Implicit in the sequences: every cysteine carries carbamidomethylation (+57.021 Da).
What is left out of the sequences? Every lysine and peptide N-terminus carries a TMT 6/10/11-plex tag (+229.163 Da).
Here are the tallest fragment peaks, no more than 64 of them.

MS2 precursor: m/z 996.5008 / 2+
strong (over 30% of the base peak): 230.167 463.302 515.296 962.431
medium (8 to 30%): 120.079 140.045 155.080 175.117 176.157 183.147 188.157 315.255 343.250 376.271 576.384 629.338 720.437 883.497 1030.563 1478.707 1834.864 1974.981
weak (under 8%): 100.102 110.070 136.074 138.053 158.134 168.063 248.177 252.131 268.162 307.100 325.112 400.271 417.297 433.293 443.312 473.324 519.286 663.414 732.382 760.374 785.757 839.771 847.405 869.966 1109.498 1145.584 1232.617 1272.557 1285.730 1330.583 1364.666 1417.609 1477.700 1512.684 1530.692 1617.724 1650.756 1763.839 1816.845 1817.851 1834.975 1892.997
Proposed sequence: LGDNMSDFYGSISK
Estimated confidence: 99%
Competing matches: none found
Modifications: only the fixed ones; Calculated monoisotopic mass: 1991.0076 Da; Share of listed intensity explained: 62%; Backbone bonds with an ion: 13 of 13; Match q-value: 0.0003; Taxon: Nematostella vectensis; Precursor neutral mass: 1990.987 Da; Order not fixed by the main ion series: none
Peaks accounted for: 120.079 [imm(F)] | 136.074 [imm(Y)] | 230.167 [whole tag] | 315.255 [a1] | 343.250 [b1] | 376.271 [y1] | 400.271 [b2] | 463.302 [y2] | 515.296 [b3] | 576.384 [y3] | 629.338 [b4] | 663.414 [y4] | 720.437 [y5] | 732.382 [a5] | 760.374 [b5] | 847.405 [b6] | 883.497 [y6] | 962.431 [b7] | 1030.563 [y7] | 1109.498 [b8] | 1145.584 [y8] | 1232.617 [y9] | 1272.557 [b9] | 1477.700 [y11]

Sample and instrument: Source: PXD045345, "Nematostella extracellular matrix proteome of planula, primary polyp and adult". Sampled organism(s): Nematostella vectensis. The study defines the extracellular matrix proteome (matrisome) of the sea anemone Nematostella vectensis and how it changes across life stages. Decellularized mesoglea from planula larvae (3 dpf), primary polyps (10 dpf) and adults was analysed in biological triplicates by TMT9plex quantitative proteomics with high pH fractionation. Sample details: material: decellularized mesoglea (extracellular matrix). Peptides were generated by digestion with trypsin. Analysis was carried out on Q Exactive.